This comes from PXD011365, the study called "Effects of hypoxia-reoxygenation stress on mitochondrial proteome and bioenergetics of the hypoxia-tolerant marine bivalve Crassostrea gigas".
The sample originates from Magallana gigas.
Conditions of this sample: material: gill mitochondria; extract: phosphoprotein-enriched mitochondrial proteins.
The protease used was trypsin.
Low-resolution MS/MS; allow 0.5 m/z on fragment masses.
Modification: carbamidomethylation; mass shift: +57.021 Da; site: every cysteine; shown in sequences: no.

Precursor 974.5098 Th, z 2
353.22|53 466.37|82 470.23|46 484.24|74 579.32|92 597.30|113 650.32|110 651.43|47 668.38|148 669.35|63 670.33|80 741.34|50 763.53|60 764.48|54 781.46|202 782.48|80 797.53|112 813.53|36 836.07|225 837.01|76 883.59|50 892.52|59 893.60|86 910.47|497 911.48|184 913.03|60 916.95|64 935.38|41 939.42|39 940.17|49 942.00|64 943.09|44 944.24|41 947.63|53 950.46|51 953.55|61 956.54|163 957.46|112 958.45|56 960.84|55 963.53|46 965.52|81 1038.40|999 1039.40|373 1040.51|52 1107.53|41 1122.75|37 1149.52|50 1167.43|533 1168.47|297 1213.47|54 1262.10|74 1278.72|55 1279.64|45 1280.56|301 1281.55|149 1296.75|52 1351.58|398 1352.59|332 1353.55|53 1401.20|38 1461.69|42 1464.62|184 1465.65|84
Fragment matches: {"353.22": "b3-18", "470.23": "y3", "484.24": "b4", "579.32": "b5-18", "597.30": "b5", "650.32": "b6-18", "668.38": "b6", "669.35": "b6 iso1", "670.33": "y5", "741.34": "y6", "763.53": "b7-18", "781.46": "b7", "782.48": "b7 iso1", "892.52": "b8-18", "910.47": "b8", "911.48": "b8 iso1", "965.52": "parent-18^2", "1038.40": "y9", "1039.40": "y9 iso1", "1149.52": "y10-18", "1167.43": "y10", "1168.47": "y10 iso1", "1278.72": "b12", "1279.64": "b12 iso1", "1280.56": "y11", "1281.55": "y11 iso1", "1351.58": "y12", "1352.59": "y12 iso1", "1461.69": "b14-17", "1464.62": "y13", "1465.65": "y13 iso1"}
Best hit: EQLLIALEPEAASLYCK
Confidence in the match: near certain
Competing matches: nothing close
Modifications: only the fixed ones
Theoretical neutral mass: 1947.0023 Da
Mass error: +1.4 ppm
Share of listed intensity explained: 73%
Backbone bonds with an ion: 8 of 16
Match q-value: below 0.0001
Residues whose order the peaks leave open: E1-L4, P9-A11, S13-L14, Y15-K17